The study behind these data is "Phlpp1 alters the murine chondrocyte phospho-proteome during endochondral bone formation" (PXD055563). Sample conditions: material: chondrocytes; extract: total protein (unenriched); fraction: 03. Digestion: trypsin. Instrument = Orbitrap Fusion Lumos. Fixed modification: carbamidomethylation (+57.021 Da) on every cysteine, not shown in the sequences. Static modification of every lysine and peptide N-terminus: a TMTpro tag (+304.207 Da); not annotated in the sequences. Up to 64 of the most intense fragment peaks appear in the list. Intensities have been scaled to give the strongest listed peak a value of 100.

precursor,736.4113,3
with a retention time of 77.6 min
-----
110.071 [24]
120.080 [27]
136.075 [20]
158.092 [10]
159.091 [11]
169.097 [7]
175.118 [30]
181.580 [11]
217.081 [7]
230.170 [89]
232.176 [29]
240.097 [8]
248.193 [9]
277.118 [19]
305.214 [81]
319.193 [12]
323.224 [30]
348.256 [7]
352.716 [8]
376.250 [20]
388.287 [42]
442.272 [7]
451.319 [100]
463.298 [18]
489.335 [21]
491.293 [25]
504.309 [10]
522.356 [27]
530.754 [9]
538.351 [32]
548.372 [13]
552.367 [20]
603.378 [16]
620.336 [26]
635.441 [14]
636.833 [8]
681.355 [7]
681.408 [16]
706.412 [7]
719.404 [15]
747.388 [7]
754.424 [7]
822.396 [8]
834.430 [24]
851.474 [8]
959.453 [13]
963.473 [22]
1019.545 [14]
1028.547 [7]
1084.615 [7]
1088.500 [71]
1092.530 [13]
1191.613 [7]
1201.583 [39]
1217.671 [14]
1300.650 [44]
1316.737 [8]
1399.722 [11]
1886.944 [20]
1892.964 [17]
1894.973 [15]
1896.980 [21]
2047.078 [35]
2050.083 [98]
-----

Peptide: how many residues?
The peptide has 10 residues.

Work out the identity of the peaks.
y1 = 451.319; y2 = 552.367; y3 = 681.408; b1 = 491.293; b2 = 620.336; b3 = 719.404; b4 = 834.430; b5 = 963.473; a1 = 463.298; imm(W) = 159.091; cleaved tag = 305.214

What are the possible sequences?
WEVDEMKETK - 99%